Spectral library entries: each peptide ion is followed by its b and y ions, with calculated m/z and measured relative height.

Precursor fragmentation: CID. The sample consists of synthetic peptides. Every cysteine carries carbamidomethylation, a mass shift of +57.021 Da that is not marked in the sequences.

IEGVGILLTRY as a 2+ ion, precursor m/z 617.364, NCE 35
182.081	3	y1
243.134	20	b2
300.155	9	b3
338.182	15	y2
399.224	19	b4
439.230	32	y3
456.245	14	b5
467.790	2	y8(2+)
496.300	6	y9(2+)
526.827	100	b10(2+)
552.314	38	y4
560.822	5	y10(2+)
569.329	25	b6
665.398	59	y5
682.413	17	b7
778.482	23	y6
795.497	13	b8
835.504	66	y7
896.545	4	b9
934.572	3	y8
991.594	27	y9
1052.646	10	b10
1120.636	1	y10

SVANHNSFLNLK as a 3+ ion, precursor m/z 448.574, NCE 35
187.108	31	b2
429.199	3	b8(2+)
487.324	16	y4
543.788	10	y9(2+)
579.307	100	y10(2+)
628.841	3	y11(2+)
634.392	3	y5

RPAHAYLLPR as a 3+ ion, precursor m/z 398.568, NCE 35
136.589	19	y2(2+)
175.119	3	y1
231.632	63	b4(2+)
249.674	7	y4(2+)
254.161	6	b2
267.151	49	b5(2+)
272.172	23	y2
325.198	15	b3
331.205	8	y5(2+)
348.682	47	b6(2+)
366.724	8	y6(2+)
385.256	49	y3
405.224	6	b7(2+)
435.253	3	y7(2+)
461.767	5	b8(2+)
462.257	72	b4
470.772	3	y8(2+)
498.340	100	y4
519.298	4	y9(2+)
533.294	31	b5
661.403	47	y5
696.358	7	b6
732.440	16	y6
809.442	3	b7

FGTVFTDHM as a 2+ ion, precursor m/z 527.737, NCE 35
205.097	6	b2
287.117	3	y2
306.145	12	b3
402.144	7	y3
405.213	12	b4
425.692	4	y7(2+)
453.211	7	b8(2+)
503.192	20	y4
552.282	5	b5
650.260	100	y5
653.329	2	b6
749.329	27	y6
768.356	1	b7
850.376	15	y7
905.415	4	b8
907.398	6	y8

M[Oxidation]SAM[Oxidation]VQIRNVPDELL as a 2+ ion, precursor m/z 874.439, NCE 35
453.147	1	b4
552.216	2	b5
581.789	5	b10(2+)
586.308	50	y5
630.315	2	b11(2+)
680.274	2	b6
685.377	2	y6
687.829	2	b12(2+)
752.350	24	b13(2+)
757.406	1	y13(2+)
793.358	6	b7
799.420	6	y7
800.922	3	y14(2+)
808.892	44	b14(2+)
949.459	4	b8
955.521	14	y8
1063.502	3	b9
1068.605	5	y9
1162.571	100	b10
1196.663	6	y10
1295.732	3	y11
1374.650	1	b12
1442.767	2	y12

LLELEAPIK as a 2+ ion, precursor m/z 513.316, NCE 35
227.175	35	b2
356.218	15	b3
357.250	14	y3
400.232	5	y7(2+)
428.287	16	y4
456.774	8	y8(2+)
469.302	10	b4
557.329	19	y5
598.345	8	b5
669.382	6	b6
670.413	31	y6
799.456	100	y7
879.519	4	b8
912.540	4	y8

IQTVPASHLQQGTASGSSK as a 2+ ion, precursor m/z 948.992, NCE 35
343.198	6	b3
378.198	4	y4
442.266	3	b4
465.230	4	y5
474.269	1	b9(2+)
536.267	3	y6
630.838	1	b12(2+)
637.315	2	y7
644.318	2	y13(2+)
679.837	2	y14(2+)
694.337	10	y8
697.388	2	b7
728.363	45	y15(2+)
760.397	1	b15(2+)
777.897	14	y16(2+)
822.395	6	y9
828.421	20	y17(2+)
832.424	2	b17(2+)
834.447	5	b8
875.940	2	b18(2+)
892.450	2	y18(2+)
1063.538	9	y11
1075.589	7	b10
1200.597	8	y12
1203.648	5	b11
1260.670	2	b12
1287.629	11	y13
1358.666	3	y14
1361.717	3	b13
1432.754	6	b14
1455.719	100	y15
1519.786	3	b15
1554.787	3	y16
1576.808	2	b16
1655.835	4	y17

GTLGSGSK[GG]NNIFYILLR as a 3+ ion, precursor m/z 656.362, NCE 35
288.203	5	y2
329.182	1	b4
401.287	10	y3
412.755	5	y6(2+)
416.214	2	b5
514.371	18	y4
515.749	7	b10(2+)
560.267	1	b7
572.291	40	b11(2+)
583.340	1	y9(2+)
645.826	5	b12(2+)
677.434	36	y5
704.409	3	y10(2+)
727.357	6	b13(2+)
747.925	3	y11(2+)
776.436	12	y12(2+)
783.899	6	b14(2+)
802.405	2	b8
819.952	11	y13(2+)
824.503	100	y6
840.441	9	b15(2+)
848.462	27	y14(2+)
896.983	3	b16(2+)
905.005	7	y15(2+)
916.448	2	b9
937.587	4	y7
1030.491	2	b10
1143.575	3	b11

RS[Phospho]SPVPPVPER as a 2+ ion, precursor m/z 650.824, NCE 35
324.107	19	b2
401.214	58	y3
411.139	5	b3
489.274	1	y9(2+)
500.283	3	y4
508.192	3	b4
572.774	2	y10(2+)
597.336	11	y5
607.260	89	b5
694.388	100	y6
704.313	2	b6
793.457	4	y7
890.509	25	y8
900.434	48	b8
977.541	25	y9
1126.529	11	b10
1144.540	2	y10